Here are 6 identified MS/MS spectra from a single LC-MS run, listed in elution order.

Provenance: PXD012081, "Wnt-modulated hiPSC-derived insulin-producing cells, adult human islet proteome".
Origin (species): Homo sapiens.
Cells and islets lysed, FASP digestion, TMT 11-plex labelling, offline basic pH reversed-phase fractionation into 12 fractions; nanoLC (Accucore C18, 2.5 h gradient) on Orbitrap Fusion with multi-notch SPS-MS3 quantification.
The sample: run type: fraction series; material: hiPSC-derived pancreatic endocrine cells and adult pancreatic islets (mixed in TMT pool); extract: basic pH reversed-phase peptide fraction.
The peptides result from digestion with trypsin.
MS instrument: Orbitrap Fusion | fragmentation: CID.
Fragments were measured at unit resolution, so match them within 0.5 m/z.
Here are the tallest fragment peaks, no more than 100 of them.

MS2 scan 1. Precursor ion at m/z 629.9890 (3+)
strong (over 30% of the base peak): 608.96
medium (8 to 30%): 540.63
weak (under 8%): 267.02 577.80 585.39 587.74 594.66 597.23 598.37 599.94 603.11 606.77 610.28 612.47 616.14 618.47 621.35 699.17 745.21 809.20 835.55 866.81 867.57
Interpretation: [TMT6plex]-M[Oxidation]DSTEPAYSEK[TMT6plex]R, probability 0.90
Residues whose order the peaks leave open: M1-D2, S3-E5, P6-R12
Annotation: 540.63 = y7^2; 699.17 = y10^2

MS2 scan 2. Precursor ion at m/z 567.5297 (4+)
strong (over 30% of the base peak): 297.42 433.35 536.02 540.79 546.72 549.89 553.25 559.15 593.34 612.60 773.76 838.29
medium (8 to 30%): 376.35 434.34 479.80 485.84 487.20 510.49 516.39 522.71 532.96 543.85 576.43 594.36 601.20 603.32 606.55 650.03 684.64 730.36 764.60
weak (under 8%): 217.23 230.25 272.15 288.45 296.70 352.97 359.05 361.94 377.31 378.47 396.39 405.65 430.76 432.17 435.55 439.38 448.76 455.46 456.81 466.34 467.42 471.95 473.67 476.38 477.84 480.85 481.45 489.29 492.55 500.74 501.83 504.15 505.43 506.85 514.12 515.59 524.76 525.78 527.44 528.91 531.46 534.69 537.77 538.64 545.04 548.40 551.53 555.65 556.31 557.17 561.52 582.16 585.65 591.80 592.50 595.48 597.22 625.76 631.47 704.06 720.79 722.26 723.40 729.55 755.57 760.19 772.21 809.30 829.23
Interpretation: [TMT6plex]-VHTGERPYEC[Carbamidomethyl]SEC[Carbamidomethyl]GK[TMT6plex], probability 0.99
Residues whose order the peaks leave open: V1-H2, T3-Y8
Annotation: 376.35 = y1; 433.35 = y2; 593.34 = y3; 297.42 = y3^2; 549.89 = y7^2; 466.34 = b2; 650.03 = b9^2; 487.20 = b10^3; 773.76 = b11^2; 838.29 = b12^2; 559.15 = b12^3; 612.60 = b13^3; 764.60 = b11-H2O^2; 576.43 = b8-H2O^2 or y3-NH3; 434.34 = y2 iso1; 594.36 = y3 iso1

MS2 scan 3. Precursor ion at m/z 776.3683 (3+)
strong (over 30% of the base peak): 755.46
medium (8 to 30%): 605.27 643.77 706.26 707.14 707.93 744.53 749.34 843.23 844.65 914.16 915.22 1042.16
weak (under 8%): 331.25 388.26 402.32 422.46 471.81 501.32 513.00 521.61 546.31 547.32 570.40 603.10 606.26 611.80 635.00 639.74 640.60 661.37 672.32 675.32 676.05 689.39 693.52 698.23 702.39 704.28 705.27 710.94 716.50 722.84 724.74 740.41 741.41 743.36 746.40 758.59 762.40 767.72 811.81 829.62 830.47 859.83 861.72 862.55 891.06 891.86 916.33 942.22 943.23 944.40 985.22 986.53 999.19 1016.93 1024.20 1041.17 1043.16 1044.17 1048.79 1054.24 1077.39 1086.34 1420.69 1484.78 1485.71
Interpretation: [TMT6plex]-TC[Carbamidomethyl]NPPDAGPM[Oxidation]VVHC[Carbamidomethyl]SAGVGR, probability 0.99
Residues whose order the peaks leave open: T1-N3, P4-D6, P9-M10, S15-R20
Annotation: 546.31 = y6; 706.26 = y7; 843.23 = y8; 942.22 = y9; 1041.17 = y10; 861.72 = y17^2; 605.27 = b3; 914.16 = b6; 985.22 = b7; 1042.16 = b8; 643.77 = b10^2; 755.46 = y15-H2O^2; 547.32 = y6 iso1; 606.26 = b3 iso1; 915.22 = b6 iso1; 943.23 = y9 iso1; 1043.16 = b8 iso1

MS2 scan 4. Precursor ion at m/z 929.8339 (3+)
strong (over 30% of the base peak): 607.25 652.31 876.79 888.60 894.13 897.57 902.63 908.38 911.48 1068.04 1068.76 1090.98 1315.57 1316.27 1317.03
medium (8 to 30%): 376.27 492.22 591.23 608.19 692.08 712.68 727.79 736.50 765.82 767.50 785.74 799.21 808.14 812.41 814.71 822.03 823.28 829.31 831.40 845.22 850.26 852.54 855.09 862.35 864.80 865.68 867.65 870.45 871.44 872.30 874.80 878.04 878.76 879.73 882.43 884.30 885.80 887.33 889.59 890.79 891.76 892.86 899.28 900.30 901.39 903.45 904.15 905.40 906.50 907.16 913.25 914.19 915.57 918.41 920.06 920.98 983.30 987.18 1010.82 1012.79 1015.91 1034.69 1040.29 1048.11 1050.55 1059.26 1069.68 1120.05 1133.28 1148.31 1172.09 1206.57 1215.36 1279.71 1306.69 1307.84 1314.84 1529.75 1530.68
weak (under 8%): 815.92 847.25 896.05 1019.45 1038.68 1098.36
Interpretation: [TMT6plex]-FDDTNPEK[TMT6plex]EK[TMT6plex]EDFEK[TMT6plex], probability 0.99
Residues whose order the peaks leave open: F1-D2, T4-E7, E9-E11, F13-E14
Annotation: 376.27 = y1; 652.31 = y3; 767.50 = y4; 692.08 = y7^2; 870.45 = y8^2; 1090.98 = y12^2; 492.22 = b2; 607.25 = b3; 1068.76 = b12^2; 901.39 = b6-H2O; 1206.57 = b14^2 or y14^2; 608.19 = b3 iso1

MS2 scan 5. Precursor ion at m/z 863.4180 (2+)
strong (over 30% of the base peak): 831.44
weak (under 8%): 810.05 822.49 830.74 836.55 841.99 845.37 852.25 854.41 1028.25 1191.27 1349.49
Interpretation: [TMT6plex]-M[Oxidation]SAYAFFVQTC[Carbamidomethyl]R, probability 0.90
Residues whose order the peaks leave open: M1-F6, F7-R12
Annotation: 810.05 = y6

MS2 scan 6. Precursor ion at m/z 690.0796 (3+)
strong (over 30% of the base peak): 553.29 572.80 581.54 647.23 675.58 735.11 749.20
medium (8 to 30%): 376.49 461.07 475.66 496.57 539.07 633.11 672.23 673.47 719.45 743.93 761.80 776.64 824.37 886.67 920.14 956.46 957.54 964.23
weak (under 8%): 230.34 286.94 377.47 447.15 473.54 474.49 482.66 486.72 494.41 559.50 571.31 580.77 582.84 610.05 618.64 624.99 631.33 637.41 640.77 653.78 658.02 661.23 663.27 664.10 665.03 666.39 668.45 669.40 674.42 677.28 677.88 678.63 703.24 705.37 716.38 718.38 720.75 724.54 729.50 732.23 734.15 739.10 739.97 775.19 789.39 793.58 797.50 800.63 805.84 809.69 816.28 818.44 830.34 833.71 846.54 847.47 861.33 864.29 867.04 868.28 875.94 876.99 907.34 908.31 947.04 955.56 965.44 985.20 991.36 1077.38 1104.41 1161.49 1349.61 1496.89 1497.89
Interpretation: [TMT6plex]-K[TMT6plex]FGEAIGMGFPVK[TMT6plex], probability 0.99
Residues whose order the peaks leave open: K1-E4
Annotation: 376.49 = y1; 475.66 = y2; 719.45 = y4; 776.64 = y5; 461.07 = b4^2; 496.57 = b5^2; 553.29 = b6^2; 581.54 = b7^2; 647.23 = b8^2; 675.58 = b9^2; 1496.89 = b10; 749.20 = b10^2; 559.50 = a1; 572.80 = y3 or b7-H2O^2; 377.47 = y1 iso1; 1497.89 = b10 iso1